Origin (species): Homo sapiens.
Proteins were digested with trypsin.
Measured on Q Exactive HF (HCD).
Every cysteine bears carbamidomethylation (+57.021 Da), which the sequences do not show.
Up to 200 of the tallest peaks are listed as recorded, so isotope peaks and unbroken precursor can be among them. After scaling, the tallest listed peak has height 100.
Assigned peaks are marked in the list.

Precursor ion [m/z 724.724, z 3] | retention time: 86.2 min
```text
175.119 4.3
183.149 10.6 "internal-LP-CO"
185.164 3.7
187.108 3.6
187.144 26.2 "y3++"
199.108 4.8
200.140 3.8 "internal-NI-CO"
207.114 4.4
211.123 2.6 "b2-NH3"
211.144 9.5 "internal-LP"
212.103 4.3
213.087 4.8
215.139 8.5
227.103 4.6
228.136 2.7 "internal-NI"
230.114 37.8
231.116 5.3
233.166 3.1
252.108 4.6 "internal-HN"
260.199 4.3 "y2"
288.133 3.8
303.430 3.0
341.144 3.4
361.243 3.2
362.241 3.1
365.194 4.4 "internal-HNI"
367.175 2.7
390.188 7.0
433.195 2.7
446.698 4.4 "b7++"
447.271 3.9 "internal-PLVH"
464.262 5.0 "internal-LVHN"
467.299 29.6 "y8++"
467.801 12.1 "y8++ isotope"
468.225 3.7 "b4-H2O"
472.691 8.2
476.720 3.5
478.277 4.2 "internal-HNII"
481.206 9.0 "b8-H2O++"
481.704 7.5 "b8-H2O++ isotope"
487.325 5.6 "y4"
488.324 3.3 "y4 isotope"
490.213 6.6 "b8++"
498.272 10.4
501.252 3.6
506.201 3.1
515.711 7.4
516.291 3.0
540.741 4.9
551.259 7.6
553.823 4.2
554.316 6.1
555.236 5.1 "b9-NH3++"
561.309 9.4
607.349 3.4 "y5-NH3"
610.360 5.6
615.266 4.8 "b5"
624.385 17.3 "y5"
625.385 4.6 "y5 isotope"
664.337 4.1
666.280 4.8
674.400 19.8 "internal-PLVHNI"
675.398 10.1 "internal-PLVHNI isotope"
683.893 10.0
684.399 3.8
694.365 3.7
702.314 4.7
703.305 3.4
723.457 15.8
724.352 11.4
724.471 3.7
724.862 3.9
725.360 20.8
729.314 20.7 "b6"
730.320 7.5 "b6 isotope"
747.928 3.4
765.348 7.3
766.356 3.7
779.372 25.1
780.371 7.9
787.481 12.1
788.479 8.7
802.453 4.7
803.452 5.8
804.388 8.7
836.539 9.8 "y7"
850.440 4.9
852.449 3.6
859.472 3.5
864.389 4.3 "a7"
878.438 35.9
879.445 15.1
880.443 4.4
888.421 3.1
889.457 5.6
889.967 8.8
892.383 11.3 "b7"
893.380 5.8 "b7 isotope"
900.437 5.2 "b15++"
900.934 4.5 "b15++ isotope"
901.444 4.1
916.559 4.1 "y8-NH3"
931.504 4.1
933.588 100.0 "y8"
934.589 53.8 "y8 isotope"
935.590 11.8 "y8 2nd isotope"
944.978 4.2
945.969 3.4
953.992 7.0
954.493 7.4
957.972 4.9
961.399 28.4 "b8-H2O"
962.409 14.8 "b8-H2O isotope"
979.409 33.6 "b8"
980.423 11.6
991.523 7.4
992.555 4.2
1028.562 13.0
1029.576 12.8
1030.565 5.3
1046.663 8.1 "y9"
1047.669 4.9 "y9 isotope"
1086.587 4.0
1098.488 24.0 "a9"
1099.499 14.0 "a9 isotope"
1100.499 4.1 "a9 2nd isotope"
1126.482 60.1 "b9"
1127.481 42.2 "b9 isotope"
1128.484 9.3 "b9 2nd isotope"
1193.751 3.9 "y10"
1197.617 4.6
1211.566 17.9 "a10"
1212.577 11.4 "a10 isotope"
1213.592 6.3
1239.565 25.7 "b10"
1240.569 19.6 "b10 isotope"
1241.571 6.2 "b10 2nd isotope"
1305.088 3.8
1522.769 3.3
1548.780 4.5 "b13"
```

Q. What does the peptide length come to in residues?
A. Length: 18 residues.

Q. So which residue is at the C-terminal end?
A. K = lysine.

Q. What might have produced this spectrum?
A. AREEENYSFLPLVHNIIK (prob. 0.99)

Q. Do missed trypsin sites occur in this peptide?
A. The chain stayed uncut after R2, which makes 1.

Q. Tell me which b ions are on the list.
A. b5, b6, b7, b8, b9, b10, b13 and b15.

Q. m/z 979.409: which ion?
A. m/z 979.409 is labelled b8, which refers to the first 8 residues (AREEENYS), charge 1+.

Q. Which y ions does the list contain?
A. y2, y3, y4, y5, y7, y8, y9 and y10.